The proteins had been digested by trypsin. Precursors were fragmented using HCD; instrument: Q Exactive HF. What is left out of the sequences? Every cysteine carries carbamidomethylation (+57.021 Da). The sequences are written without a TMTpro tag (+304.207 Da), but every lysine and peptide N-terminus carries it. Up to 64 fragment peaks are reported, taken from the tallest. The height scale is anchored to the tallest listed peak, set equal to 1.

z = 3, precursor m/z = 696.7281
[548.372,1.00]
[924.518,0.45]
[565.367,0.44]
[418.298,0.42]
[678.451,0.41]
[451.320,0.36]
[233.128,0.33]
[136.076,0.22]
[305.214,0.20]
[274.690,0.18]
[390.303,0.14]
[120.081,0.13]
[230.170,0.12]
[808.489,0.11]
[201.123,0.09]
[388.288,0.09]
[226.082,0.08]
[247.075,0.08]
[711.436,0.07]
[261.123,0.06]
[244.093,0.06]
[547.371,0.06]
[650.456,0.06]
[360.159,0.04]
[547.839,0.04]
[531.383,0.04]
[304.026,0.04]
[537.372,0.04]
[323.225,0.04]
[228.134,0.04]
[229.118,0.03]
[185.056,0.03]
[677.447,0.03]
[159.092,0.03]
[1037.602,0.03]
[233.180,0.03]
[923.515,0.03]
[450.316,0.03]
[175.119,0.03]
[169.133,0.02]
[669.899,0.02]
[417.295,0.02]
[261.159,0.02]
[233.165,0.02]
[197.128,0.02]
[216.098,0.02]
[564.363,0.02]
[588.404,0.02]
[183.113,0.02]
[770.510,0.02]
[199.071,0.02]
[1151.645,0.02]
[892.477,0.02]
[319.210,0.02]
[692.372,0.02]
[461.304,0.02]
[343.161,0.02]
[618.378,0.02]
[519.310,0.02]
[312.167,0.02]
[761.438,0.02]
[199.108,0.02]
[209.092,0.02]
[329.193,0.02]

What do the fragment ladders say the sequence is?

The 3+ precursor ion, m/z 696.7281, has neutral mass 2087.162 Da.

y series, C-terminal end first, starting from the mass of water plus a proton (19.018):
y1 451.320: +432.302 = K(+304.21)
y2 548.372: +97.052 = P
y3 711.436: +163.064 = Y
y4 808.489: +97.053 = P
From the last y ion to the intact peptide (MH+): 1279.68 = residues left unassigned

Reading the b ions from the N-terminus, with a proton (1.007) as the start:
b1 418.298: +417.291 = L/I with the terminal +304.21
b2 565.367: +147.069 = F
b3 678.451: +113.084 = L/I
b5 924.518: +246.067 = possibly D + M (order not shown)
b6 1037.602: +113.084 = L/I
b7 1151.645: +114.043 = N

Joining the ladders at b 1151.645 and y 808.489: 129.04 = E

From these steps alone: LFL{246.067}LNEPYPK. L is written for L/I.

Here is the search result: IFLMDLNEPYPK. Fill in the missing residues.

Gap 246.067 -> MD (246.067)
Peptide mass: 2087.162 Da (calculated).

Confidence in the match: confident
Interpreted peaks:
m/z 451.320: y1
m/z 548.372: y2
m/z 274.690: y2++
m/z 711.436: y3
m/z 808.489: y4
m/z 418.298: b1
m/z 565.367: b2
m/z 678.451: b3
m/z 924.518: b5
m/z 1037.602: b6
m/z 1151.645: b7
m/z 390.303: a1
m/z 537.372: a2
m/z 650.456: a3
m/z 201.123: int DL-CO
m/z 216.098: int NE-CO
m/z 226.082: int NE-H2O
m/z 228.134: int LN
m/z 229.118: int DL
m/z 233.128: int PY-CO
m/z 233.165: int FL-CO
m/z 244.093: int NE
m/z 247.075: int MD
m/z 261.123: int PY
m/z 261.159: int FL
m/z 343.161: int DLN
m/z 360.159: int LMD
m/z 120.081: immonium F
m/z 136.076: immonium Y
m/z 305.214: cleaved tag